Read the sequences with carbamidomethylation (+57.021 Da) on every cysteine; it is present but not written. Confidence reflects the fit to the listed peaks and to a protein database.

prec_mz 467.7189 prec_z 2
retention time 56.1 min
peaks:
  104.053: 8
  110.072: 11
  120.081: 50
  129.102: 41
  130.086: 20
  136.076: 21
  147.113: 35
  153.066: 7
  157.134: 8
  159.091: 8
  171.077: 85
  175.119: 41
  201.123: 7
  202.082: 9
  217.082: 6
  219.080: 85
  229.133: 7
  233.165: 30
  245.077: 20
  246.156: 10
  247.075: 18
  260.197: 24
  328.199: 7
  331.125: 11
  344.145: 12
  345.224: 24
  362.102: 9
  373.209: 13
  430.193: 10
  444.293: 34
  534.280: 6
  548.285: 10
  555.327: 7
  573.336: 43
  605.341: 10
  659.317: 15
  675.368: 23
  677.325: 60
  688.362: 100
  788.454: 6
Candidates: {"DMDEVVAR": "99%"}
Mods: none; Calculated monoisotopic mass: 933.4226 Da; Precursor mass error: +0.7 ppm; Cleavages seen: 6 of 7; Observed mass: 933.423 Da; Residues the ladder does not order: D1-M2
Matched peaks:
688.36 → y6
219.08 → a2
573.34 → y5
175.12 → y1
444.29 → y4
345.22 → y3
245.08 → int DE
247.08 → b2
344.15 → int DEV
246.16 → y2
362.10 → b3
104.05 → imm. M
555.33 → y5-H2O
328.20 → y3-NH3
229.13 → y2-NH3
217.08 → int DE-CO

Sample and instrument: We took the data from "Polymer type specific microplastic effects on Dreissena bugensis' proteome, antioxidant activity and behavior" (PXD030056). The sample was prepared from Dreissena rostriformis bugensis. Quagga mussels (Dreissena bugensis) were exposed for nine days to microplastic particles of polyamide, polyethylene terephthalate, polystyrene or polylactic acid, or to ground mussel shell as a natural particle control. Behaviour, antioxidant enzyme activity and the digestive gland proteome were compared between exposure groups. Proteolysis: trypsin. What were the spectra measured on? Q Exactive HF-X.